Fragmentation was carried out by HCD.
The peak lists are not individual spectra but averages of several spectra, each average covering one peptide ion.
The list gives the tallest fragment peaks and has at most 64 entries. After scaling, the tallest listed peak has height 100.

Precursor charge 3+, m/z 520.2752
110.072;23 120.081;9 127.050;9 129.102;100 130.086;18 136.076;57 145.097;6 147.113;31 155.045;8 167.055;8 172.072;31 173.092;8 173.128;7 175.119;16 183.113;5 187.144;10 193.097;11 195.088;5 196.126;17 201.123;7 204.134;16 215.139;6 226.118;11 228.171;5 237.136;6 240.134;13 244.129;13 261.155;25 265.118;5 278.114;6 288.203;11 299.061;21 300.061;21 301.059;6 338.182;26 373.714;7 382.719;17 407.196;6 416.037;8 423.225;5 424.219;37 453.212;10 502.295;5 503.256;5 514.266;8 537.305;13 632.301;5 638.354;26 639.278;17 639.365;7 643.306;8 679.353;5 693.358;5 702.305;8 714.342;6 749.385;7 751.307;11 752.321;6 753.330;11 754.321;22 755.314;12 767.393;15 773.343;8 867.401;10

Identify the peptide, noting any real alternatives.
VKKDGTYETIYNK
Probability correct: 0.99
Lower-ranked matches: none in contention

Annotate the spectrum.
y1-H2O	129.102
y1-NH3	130.086
immonium Y	136.076
y1	147.113
b2	228.171
y2-NH3	244.129
y2	261.155
y3-NH3	407.196
y3	424.219
y4	537.305
y5	638.354
y5 iso1	639.365
y6-H2O	749.385
y6	767.393